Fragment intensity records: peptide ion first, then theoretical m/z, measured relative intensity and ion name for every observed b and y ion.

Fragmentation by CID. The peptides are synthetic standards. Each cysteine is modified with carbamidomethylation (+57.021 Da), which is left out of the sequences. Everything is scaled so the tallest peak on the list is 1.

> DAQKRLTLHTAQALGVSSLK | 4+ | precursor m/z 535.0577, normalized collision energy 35
147.113(0.001)(y1+) 174.118(0.001)(y3++) 187.071(0.028)(b2+) 200.447(0.023)(b5+++) 222.116(0.005)(b4++)
238.142(0.009)(b6+++) 260.197(0.030)(y2+) 267.168(0.017)(y5++) 295.679(0.018)(y6++) 300.167(0.014)(b5++)
309.519(0.007)(b8+++) 315.130(0.017)(b3+) 347.229(0.037)(y3+) 352.221(0.077)(y7++) 355.205(0.039)(b9+++)
387.740(0.029)(y8++) 388.888(0.145)(b10+++) 404.563(0.017)(y12+++) 407.233(0.067)(b7++) 434.261(0.203)(y4+)
442.258(0.024)(y13+++) 443.225(0.193)(b4+) 451.769(0.061)(y9++) 463.775(0.068)(b8++) 475.940(0.051)(y14+++)
487.287(0.062)(y10++) 513.635(0.186)(y15+++) 516.627(0.250)(b14+++) 533.329(0.002)(y5+) 565.669(0.052)(y16+++)
568.657(0.057)(b16+++) 582.828(0.068)(b10++) 590.351(1.000)(y6+) 597.667(0.056)(b17+++) 599.326(0.063)(b5+)
606.341(0.057)(y12++) 608.367(0.061)(y17+++) 618.346(0.464)(b11++) 626.678(0.145)(b18+++) 651.053(0.177)(y18+++)
662.883(0.067)(y13++) 664.373(0.179)(b19+++) 674.732(0.076)(y19+++) 682.376(0.337)(b12++) 703.435(0.312)(y7+)
712.410(0.024)(b6+) 713.407(0.069)(y14++) 717.894(0.666)(b13++) 774.436(0.263)(b14++) 774.472(0.263)(y8+)
802.947(0.116)(b15++) 813.458(0.010)(b7+) 847.999(0.007)(y16++) 852.481(0.023)(b16++) 902.531(0.118)(y9+)
926.542(0.006)(b8+) 939.513(0.017)(b18++) 973.568(0.009)(y10+) 1011.595(0.001)(y19++) 1063.601(0.002)(b9+)
1074.615(0.002)(y11+) 1211.674(0.002)(y12+) 1235.686(0.001)(b11+) 1324.758(0.001)(y13+) 1363.744(0.001)(b12+)

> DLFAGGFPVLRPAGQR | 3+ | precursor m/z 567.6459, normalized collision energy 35
175.119(0.002)(y1+) 216.122(0.001)(y4++) 229.118(0.140)(b2+) 264.648(0.002)(y5++) 303.178(0.017)(y2+)
342.699(0.012)(y6++) 360.199(0.012)(y3+) 376.187(0.250)(b3+) 399.241(0.005)(y7++) 431.236(0.007)(y4+)
447.224(0.256)(b4+) 497.301(0.161)(y9++) 504.245(0.092)(b5+) 528.289(0.027)(y5+) 561.267(0.021)(b6+)
570.835(0.001)(y10++) 587.324(0.022)(b11++) 599.346(0.211)(y11++) 627.857(0.856)(y12++) 635.851(0.001)(b12++)
663.375(0.840)(y13++) 671.369(0.005)(b13++) 684.390(0.007)(y6+) 699.880(0.002)(b14++) 708.335(0.035)(b7+)
736.910(1.000)(y14++) 763.909(0.004)(b15++) 793.452(0.001)(y15++) 797.474(0.001)(y7+) 805.388(0.003)(b8+)
896.542(0.001)(y8+) 904.456(0.001)(b9+) 1017.540(0.001)(b10+)

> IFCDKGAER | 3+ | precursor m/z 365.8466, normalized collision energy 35
175.119(0.008)(y1+) 188.103(0.001)(y3++) 216.614(0.007)(y4++) 261.160(0.086)(b2+) 280.661(0.013)(y5++)
304.162(0.009)(y2+) 332.660(0.003)(b5++) 338.175(0.025)(y6++) 361.171(0.001)(b6++) 375.199(0.003)(y3+)
396.689(0.001)(b7++) 418.190(0.554)(y7++) 421.190(0.007)(b3+) 432.220(0.018)(y4+) 461.210(0.004)(b8++)
491.724(1.000)(y8++) 536.217(0.004)(b4+) 560.315(0.004)(y5+) 664.312(0.003)(b5+) 675.342(0.003)(y6+)
721.334(0.001)(b6+) 792.371(0.001)(b7+) 835.373(0.001)(y7+)

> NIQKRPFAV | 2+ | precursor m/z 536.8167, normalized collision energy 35
189.123(0.009)(y2+) 228.134(0.080)(b2+) 295.176(0.022)(y5++) 336.192(0.008)(y3+) 356.193(0.157)(b3+)
359.224(0.013)(y6++) 369.224(0.052)(b6++) 423.253(0.120)(y7++) 433.245(0.132)(y4+) 478.277(1.000)(b8++)
484.288(0.126)(b4+) 589.346(0.170)(y5+) 640.389(0.107)(b5+) 717.441(0.238)(y6+) 737.442(0.008)(b6+)
845.499(0.194)(y7+) 884.510(0.010)(b7+) 955.547(0.097)(b8+) 958.583(0.016)(y8+)

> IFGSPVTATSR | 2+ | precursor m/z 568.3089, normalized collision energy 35
175.119(0.013)(y1+) 261.160(0.299)(b2+) 262.151(0.052)(y2+) 268.145(0.001)(y5++) 317.680(0.003)(y6++)
318.181(0.050)(b3+) 363.199(0.054)(y3+) 366.206(0.063)(y7++) 405.213(0.272)(b4+) 409.722(0.014)(y8++)
434.236(0.051)(y4+) 438.233(0.014)(y9++) 511.767(0.131)(y10++) 535.283(0.096)(y5+) 601.334(0.035)(b6+)
634.352(0.030)(y6+) 702.382(0.016)(b7+) 731.405(1.000)(y7+) 773.419(0.020)(b8+) 818.437(0.067)(y8+)
874.467(0.020)(b9+) 875.458(0.771)(y9+) 961.499(0.012)(b10+) 1022.527(0.045)(y10+)

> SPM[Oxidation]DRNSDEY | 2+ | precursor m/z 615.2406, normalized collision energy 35
182.081(0.051)(y1+) 185.092(0.009)(b2+) 302.131(0.001)(b5++) 311.124(0.030)(y2+) 332.127(0.036)(b3+)
359.153(0.014)(b6++) 392.167(0.001)(y6++) 402.669(0.017)(b7++) 426.151(0.028)(y3+) 447.154(0.052)(b4+)
449.680(0.017)(y7++) 460.182(0.221)(b8++) 513.183(0.013)(y4+) 523.198(0.053)(y8++) 524.704(1.000)(b9++)
571.725(0.166)(y9++) 603.255(0.062)(b5+) 627.226(0.007)(y5+) 717.298(0.091)(b6+) 783.327(0.065)(y6+)
804.331(0.114)(b7+) 898.354(0.092)(y7+) 919.357(0.242)(b8+) 1045.389(0.063)(y8+) 1048.400(0.167)(b9+)
1142.442(0.002)(y9+)

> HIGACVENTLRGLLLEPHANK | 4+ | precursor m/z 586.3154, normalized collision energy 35
190.108(0.002)(b4++) 232.454(0.006)(y6+++) 235.130(0.076)(y4++) 251.150(0.159)(b2+) 261.156(0.026)(y2+)
270.123(0.020)(b5++) 270.149(0.020)(y7+++) 283.656(0.409)(y5++) 308.172(0.005)(b3+) 319.658(0.022)(b6++)
332.193(0.061)(y3+) 345.538(0.005)(y9+++) 348.177(0.010)(y6++) 379.209(0.033)(b4+) 384.179(0.024)(b7++)
404.719(0.043)(y7++) 416.579(0.802)(y11+++) 417.880(0.041)(b11+++) 436.887(0.027)(b12+++) 441.200(0.047)(b8++)
454.273(0.004)(y12+++) 461.261(0.036)(y8++) 469.252(0.101)(y4+) 474.582(0.034)(b13+++) 487.956(0.012)(y13+++)
491.724(0.050)(b9++) 512.277(0.040)(b14+++) 517.803(0.010)(y9++) 539.240(0.148)(b5+) 546.314(0.010)(y10++)
548.266(0.120)(b10++) 566.305(0.836)(y5+) 592.986(0.007)(b16+++) 602.007(0.014)(y16+++) 624.365(0.026)(y11++)
625.337(0.038)(b17+++) 626.317(0.063)(b11++) 638.308(0.130)(b6+) 654.828(0.260)(b12++) 655.351(0.260)(y17+++)
679.030(0.056)(y18+++) 680.907(0.107)(y12++) 694.702(0.037)(b19+++) 695.347(0.203)(y6+) 698.037(0.507)(y19+++)
711.370(0.552)(b13++) 731.430(0.063)(y13++) 735.732(0.186)(y20+++) 767.350(0.088)(b7+) 767.912(1.000)(b14++)
788.452(0.323)(y14++) 808.431(0.151)(y7+) 824.454(0.467)(b15++) 852.973(0.293)(y15++) 881.393(0.039)(b8+)
888.975(0.622)(b16++) 902.507(0.139)(y16++) 921.515(0.058)(y8+) 937.501(0.007)(b17++) 982.523(0.036)(y17++)
1018.041(0.008)(y18++) 1034.599(0.004)(y9+) 1041.549(0.001)(b19++) 1091.621(0.011)(y10+) 1095.525(0.003)(b10+)
1098.571(0.001)(b20++) 1103.094(0.001)(y20++) 1251.626(0.002)(b11+) 1421.732(0.001)(b13+)

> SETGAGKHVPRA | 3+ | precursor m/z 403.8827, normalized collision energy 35
172.108(0.005)(y3++) 217.082(0.138)(b2+) 221.642(0.007)(y4++) 246.156(0.011)(y2+) 290.172(0.118)(y5++)
316.156(0.002)(b7++) 318.130(0.033)(b3+) 343.209(0.157)(y3+) 354.219(0.032)(y6++) 382.730(0.111)(y7++)
384.685(0.074)(b8++) 418.248(0.014)(y8++) 434.220(0.070)(b9++) 442.277(0.041)(y4+) 446.759(0.185)(y9++)
482.746(0.058)(b10++) 497.283(1.000)(y10++) 503.210(0.016)(b6+) 560.797(0.104)(b11++) 561.804(0.086)(y11++)
579.336(0.031)(y5+) 631.305(0.011)(b7+) 768.363(0.011)(b8+)